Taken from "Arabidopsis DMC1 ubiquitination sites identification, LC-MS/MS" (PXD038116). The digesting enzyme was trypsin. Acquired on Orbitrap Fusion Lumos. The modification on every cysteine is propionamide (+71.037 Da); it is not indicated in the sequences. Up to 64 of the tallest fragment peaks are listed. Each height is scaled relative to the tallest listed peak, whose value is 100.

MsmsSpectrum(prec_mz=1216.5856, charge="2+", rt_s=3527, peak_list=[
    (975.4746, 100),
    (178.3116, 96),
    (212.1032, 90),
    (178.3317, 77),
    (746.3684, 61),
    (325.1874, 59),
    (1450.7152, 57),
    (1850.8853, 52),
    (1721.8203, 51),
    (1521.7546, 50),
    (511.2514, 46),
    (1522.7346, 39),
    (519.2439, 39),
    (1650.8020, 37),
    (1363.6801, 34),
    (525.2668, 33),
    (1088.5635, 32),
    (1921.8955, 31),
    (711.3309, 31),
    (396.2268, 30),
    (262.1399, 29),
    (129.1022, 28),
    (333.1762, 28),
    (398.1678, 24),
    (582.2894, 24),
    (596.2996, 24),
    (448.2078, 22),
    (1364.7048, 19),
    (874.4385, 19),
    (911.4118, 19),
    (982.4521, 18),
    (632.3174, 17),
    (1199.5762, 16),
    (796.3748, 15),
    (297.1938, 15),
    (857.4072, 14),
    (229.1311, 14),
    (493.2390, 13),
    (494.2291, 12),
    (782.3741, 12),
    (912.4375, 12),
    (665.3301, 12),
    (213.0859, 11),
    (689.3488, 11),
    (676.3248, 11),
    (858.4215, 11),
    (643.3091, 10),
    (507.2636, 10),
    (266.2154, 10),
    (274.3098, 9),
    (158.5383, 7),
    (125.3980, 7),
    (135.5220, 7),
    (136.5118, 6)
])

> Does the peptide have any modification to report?
No modifications to list.

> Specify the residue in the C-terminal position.
D, that is, aspartate.

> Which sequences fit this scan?
DAPNLAEAEASFQITQGGIADAKD
P(correct): 0.99
Next best: none

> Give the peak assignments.
m/z 212.1032: int PN
m/z 262.1399: y2
m/z 325.1874: int PNL
m/z 333.1762: y3
m/z 396.2268: int APNL
m/z 398.1678: b4
m/z 448.2078: y4
m/z 493.2390: b5-H2O
m/z 494.2291: b5-NH3
m/z 511.2514: b5
m/z 519.2439: y5
m/z 525.2668: int PNLAE
m/z 582.2894: b6
m/z 632.3174: y6
m/z 689.3488: y7
m/z 711.3309: b7
m/z 746.3684: y8
m/z 782.3741: b8
m/z 857.4072: y9-NH3
m/z 874.4385: y9
m/z 911.4118: b9
m/z 975.4746: y10
m/z 982.4521: b10
m/z 1088.5635: y11
m/z 1199.5762: y12-NH3
m/z 1363.6801: y13
m/z 1450.7152: y14
m/z 1521.7546: y15
m/z 1650.8020: y16
m/z 1721.8203: y17
m/z 1850.8853: y18
m/z 1921.8955: y19

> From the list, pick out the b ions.
b4, b5, b6, b7, b8, b9 and b10.

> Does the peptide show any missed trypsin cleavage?
1 (after K23).

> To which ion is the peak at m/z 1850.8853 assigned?
Assignment for m/z 1850.8853: y18, i.e. the last 18 residues (EAEASFQITQGGIADAKD), charge 1+.